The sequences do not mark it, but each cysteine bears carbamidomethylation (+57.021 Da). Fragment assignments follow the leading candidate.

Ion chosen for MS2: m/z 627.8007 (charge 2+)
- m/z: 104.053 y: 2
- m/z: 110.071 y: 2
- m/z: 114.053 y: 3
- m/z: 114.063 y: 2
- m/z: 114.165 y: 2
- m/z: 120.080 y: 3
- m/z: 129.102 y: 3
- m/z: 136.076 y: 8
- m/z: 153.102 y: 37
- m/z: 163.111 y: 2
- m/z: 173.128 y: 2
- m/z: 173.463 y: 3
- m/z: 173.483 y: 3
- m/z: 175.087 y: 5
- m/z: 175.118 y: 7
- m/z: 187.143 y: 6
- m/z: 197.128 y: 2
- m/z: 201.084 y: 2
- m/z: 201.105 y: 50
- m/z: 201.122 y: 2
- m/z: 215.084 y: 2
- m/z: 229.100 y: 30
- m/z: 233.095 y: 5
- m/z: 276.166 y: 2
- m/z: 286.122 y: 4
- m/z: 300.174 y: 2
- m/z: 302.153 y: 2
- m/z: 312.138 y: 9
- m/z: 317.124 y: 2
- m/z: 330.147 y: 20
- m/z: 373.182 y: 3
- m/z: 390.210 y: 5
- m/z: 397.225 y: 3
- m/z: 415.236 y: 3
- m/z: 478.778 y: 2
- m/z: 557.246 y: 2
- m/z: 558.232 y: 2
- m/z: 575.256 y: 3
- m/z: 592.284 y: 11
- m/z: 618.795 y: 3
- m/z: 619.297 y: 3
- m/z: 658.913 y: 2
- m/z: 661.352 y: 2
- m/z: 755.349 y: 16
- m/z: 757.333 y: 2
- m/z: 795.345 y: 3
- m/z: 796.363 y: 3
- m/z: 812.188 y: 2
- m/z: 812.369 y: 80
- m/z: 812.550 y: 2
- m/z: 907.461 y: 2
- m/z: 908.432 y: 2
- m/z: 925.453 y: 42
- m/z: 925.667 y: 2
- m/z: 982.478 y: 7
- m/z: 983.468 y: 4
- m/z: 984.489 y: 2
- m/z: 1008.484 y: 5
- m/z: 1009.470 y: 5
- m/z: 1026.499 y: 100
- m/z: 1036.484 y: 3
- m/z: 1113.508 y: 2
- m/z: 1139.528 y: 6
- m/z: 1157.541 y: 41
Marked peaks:
y_1 +R 175.118
y_2 +T 276.166
y_3 +N 390.210
y_4 +W(ox) 592.284
y_5 +Y 755.349
y_6 +G 812.369
y_7 +L 925.453
y_8 +T 1026.499
y_9 +M 1157.541
b_2 +PM 229.100
b_3 +T 330.147
y_3-NH3 373.182
y_4-NH3 575.256
y_6-NH3 795.345
y_7-NH3 908.432
y_8-H2O 1008.484
y_8-NH3 1009.470
y_9-H2O 1139.528
b_3-H2O 312.138
a_2 201.105
a_3 302.153
parent-H2O++ 618.795
MT-H2O internal 215.084
MT internal 233.095
W(ox)N internal 317.124
imm M 104.053
imm Y 136.076
parent-H2O++ isotope 619.297
Candidate: PMTLGYW(ox)NTR [fairly high]
Modified residues: oxidation on W7 | Chemical formula: C56H83N15O16S | Monoisotopic mass: 1253.5863 Da | Mass error: +0.4 ppm | Bonds covered: 9 of 9 | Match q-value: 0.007 | Protein match: Glutathione S-transferase Mu 3 (Gstm3, P19639) | Taxon: Mus musculus

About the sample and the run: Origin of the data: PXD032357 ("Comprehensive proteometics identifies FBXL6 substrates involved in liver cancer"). The sample was prepared from Mus musculus. Experimental condition: material: liver tissue; health: hepatocellular carcinoma. Proteins were cut into peptides with trypsin. Instrument: Orbitrap Fusion, HCD.